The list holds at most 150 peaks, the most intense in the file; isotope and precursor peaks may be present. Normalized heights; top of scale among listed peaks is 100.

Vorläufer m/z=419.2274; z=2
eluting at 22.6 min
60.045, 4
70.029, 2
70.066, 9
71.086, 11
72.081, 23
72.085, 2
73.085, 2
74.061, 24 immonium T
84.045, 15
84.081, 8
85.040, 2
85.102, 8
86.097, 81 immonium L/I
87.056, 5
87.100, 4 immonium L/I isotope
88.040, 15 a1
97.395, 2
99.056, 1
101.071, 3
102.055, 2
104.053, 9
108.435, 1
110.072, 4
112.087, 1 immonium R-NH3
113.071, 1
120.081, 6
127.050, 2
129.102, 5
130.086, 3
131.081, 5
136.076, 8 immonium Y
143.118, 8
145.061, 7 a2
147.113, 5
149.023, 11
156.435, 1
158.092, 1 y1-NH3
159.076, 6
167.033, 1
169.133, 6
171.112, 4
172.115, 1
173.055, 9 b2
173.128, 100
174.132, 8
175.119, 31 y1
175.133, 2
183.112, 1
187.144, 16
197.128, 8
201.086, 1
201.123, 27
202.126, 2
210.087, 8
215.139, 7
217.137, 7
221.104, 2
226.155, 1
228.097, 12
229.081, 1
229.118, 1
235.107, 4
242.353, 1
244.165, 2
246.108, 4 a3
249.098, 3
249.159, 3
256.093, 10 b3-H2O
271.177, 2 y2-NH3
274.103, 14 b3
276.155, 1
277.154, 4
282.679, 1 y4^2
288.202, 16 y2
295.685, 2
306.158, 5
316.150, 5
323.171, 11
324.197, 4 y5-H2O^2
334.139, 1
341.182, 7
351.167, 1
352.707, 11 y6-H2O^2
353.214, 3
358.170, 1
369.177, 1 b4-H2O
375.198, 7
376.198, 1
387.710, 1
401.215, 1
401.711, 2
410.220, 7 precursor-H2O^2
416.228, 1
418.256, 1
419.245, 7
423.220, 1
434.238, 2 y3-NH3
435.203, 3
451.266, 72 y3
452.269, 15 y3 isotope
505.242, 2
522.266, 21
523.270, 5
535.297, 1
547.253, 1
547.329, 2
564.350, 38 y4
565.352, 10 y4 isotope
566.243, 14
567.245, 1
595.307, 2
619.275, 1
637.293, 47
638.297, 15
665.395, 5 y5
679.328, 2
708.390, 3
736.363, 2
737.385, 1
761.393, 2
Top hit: DGTLYIR - very strong, 98%
PTMs: none; Chemical formula: C37H60N10O12; Calculated mass: 836.4392 Da; Mass error: +1.2 ppm; Backbone bonds with an ion: 5 of 6; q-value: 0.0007; Source protein: Basement membrane-specific heparan sulfate proteoglycan core protein (NEZAVI_LOCUS5247, A0A9P0EID5); Residues: 2815-2821; Precursor neutral mass: 836.440 Da; Order not fixed by the main ion series: D1-G2
Probable co-eluting peptide: SLDFAER (2+, m/z 419.21): b2 201.123, b3 316.150, y3 375.198, y4 522.266, y5 637.293

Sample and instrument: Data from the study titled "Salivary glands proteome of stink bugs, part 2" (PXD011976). In terms of species, the sample is from Nezara viridula. Salivary glands from four mature females dissected, crushed and sonicated in extraction buffer; reduced, alkylated, cleaned up with a 2D Clean-Up Kit, digested in solution with trypsin; LC-MS/MS on Q Exactive Plus, positive ion mode. The sample: material: salivary glands; sex and stage: mature female; extract: soluble protein extract, trypsin digest. Digestion protease: trypsin. Mass spectrometer used: Q Exactive Plus.